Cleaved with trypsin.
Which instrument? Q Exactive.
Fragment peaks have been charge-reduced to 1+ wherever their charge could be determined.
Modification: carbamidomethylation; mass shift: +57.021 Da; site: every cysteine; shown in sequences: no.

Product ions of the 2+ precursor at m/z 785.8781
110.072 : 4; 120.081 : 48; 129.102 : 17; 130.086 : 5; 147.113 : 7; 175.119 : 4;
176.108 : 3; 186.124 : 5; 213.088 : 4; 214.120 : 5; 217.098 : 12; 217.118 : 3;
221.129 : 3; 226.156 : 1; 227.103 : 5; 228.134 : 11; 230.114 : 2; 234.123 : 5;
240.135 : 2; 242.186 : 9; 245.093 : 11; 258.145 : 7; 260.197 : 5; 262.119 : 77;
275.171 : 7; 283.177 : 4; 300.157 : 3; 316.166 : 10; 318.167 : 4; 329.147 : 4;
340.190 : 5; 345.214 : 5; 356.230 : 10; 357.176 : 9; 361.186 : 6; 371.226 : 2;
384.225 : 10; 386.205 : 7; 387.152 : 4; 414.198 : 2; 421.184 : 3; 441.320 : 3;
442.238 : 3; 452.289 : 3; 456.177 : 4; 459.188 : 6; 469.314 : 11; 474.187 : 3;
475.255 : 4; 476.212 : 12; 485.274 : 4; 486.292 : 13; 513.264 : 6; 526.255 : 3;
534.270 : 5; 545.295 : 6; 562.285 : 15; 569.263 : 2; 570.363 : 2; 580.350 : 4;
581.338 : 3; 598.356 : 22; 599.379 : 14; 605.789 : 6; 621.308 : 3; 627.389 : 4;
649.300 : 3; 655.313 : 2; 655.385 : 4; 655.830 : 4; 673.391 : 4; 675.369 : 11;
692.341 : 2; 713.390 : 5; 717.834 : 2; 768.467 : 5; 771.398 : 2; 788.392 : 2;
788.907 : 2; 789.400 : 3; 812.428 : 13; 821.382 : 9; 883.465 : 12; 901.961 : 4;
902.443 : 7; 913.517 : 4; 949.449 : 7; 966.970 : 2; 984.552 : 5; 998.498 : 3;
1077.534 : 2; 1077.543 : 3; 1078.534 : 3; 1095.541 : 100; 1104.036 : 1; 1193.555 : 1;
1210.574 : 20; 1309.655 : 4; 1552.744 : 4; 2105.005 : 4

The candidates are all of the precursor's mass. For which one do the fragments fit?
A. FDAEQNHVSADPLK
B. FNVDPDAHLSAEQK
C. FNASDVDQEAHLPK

Option B. Match counts for b and y ions: 2 for A, 17 for B and 4 for C.

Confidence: 99%
Assigned peaks:
y1	147.113
y2	275.171
y4	475.255
y5	562.285
y6	675.369
y7	812.428
y8	883.465
y8++	442.238
y9	998.498
y10	1095.541
y11	1210.574
y11++	605.789
y12	1309.655
y12++	655.313
b2	262.119
b3	361.186
b4	476.212
y1-H2O	129.102
y1-NH3	130.086
y2-NH3	258.145
y3-H2O	386.205
y10-H2O	1077.534
y10-NH3	1078.534
y11-NH3	1193.555
b2-NH3	245.093
b4-NH3	459.188
a2	234.123
internal-NV-CO	186.124
internal-DP	213.088
internal-NV	214.120
internal-NVD	329.147
internal-PDAH	421.184
internal-PDAHL	534.270
immonium H	110.072
immonium F	120.081